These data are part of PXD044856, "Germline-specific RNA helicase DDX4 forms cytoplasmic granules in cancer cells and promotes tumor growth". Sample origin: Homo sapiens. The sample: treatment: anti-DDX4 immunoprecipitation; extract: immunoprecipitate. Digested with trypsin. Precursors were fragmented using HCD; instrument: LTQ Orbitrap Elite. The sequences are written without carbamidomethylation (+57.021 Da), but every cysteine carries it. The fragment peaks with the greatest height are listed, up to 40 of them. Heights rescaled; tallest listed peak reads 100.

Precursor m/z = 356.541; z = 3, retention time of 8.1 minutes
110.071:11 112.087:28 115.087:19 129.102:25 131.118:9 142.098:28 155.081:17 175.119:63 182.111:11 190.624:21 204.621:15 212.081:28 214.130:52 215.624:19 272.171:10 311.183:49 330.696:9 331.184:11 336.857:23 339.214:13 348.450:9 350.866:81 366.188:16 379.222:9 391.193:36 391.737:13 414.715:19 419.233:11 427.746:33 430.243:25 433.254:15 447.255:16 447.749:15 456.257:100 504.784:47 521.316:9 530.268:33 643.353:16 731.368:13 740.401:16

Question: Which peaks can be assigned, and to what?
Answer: 175.12 is y1 +R; 391.19 is y3 +SE; 330.70 is y5²⁺ +LR; 379.22 is y6²⁺ +P; 427.75 is y7²⁺ +P; 456.26 is y8²⁺ +G; 214.13 is b2 +RG; 311.18 is b3 +P; 204.62 is b4²⁺ +P; 521.32 is b5 +L; 339.21 is b6²⁺ +R; 447.26 is b8²⁺ +SE; 530.27 is y4-NH3; 643.35 is y5-NH3; 740.40 is y6-NH3; 419.23 is y7-NH3²⁺; 447.75 is y8-NH3²⁺; 350.87 is prec-NH3³⁺; 155.08 is int GP; 112.09 is immonium R-NH3

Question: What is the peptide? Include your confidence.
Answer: RGPPLRSER (high, 99%)

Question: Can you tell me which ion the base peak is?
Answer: The ion at m/z 456.257 is y8²⁺, corresponding to the last 8 residues (GPPLRSER), charge 2+.

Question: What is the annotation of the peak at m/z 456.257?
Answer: Assignment for m/z 456.257: y8²⁺, i.e. the last 8 residues (GPPLRSER), charge 2+.